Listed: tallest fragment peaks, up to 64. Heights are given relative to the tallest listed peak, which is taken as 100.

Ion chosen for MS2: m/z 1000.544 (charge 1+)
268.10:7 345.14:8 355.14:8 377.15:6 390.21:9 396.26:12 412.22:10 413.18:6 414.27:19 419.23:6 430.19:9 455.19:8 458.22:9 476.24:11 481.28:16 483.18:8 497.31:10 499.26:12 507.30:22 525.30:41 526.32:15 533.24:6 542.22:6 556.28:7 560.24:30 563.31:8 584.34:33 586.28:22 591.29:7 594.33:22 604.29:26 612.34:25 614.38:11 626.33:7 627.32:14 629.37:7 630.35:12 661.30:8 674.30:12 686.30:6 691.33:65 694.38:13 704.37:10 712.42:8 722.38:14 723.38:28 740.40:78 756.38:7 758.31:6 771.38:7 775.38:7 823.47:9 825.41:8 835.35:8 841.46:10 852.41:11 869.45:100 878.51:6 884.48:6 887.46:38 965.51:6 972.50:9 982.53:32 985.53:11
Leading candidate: LPVSQSQEI (0.99)
Modifications: none
Intensity explained: 61%
Species: Homo sapiens
Observed mass: 999.537 Da
Order not fixed by the main ion series: P2-V3
Matched peaks: y4 = 476.24; y5 = 604.29; y6 = 691.33; y8 = 887.46; b5 = 525.30; b6 = 612.34; b7 = 740.40; b8 = 869.45; y4-18 = 458.22; y5-18 = 586.28; y6-17 = 674.30; b5-18 = 507.30; b6-18 = 594.33; b7-18 = 722.38; b8-17 = 852.41; a5 = 497.31; a6 = 584.34; prec-18 = 982.53; int. SQE = 345.14; int. PVSQ = 412.22; int. PVSQS = 499.26; int. PVSQSQ = 627.32

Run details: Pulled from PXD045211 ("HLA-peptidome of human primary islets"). Taxonomy: Homo sapiens. Sample details: material: pancreatic islets; clinical group: non-diabetic donor; treatment: none (untreated); extract: HLA class I-bound peptides (W6/32 immunoprecipitation). Data were acquired on peptides that had not been treated with a protease. The spectra were recorded on timsTOF SCP.